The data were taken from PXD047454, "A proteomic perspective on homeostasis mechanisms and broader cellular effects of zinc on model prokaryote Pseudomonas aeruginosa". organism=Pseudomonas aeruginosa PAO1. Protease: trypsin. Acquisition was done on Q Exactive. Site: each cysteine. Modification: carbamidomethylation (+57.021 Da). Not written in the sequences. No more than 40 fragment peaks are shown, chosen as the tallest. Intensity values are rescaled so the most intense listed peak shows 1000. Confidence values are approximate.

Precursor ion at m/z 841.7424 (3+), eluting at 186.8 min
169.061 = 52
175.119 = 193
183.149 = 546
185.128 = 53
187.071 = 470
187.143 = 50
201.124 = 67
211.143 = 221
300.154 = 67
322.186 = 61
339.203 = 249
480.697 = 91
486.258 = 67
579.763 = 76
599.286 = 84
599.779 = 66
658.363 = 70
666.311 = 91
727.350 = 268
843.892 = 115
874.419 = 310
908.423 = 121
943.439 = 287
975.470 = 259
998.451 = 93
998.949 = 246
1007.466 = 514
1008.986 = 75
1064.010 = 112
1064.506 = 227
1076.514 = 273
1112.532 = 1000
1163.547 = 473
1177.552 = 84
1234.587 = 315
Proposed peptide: EGLPIQAESQTLASTTFQNYFR with a sodium ion in place of a proton (+21.982 Da) (unlocalised)
Chance of being right: 0.90
Runners-up: none
Species: Pseudomonas aeruginosa
Assignments: 169.061 b2-H2O | 175.119 y1 | 183.149 internal LP-CO | 185.128 internal LA | 187.071 b2 | 211.143 internal LP | 300.154 b3 | 322.186 y2 | 339.203 internal PIQ | 599.286 y4 | 727.350 y5 | 874.419 y6 | 943.439 y16^2 | 975.470 y7 | 998.451 y17-H2O^2 | 998.949 y17-NH3^2 | 1007.466 y17^2 | 1064.010 y18^2 | 1064.506 y18^2 iso1 | 1076.514 y8 | 1112.532 y19^2 | 1163.547 y9 | 1234.587 y10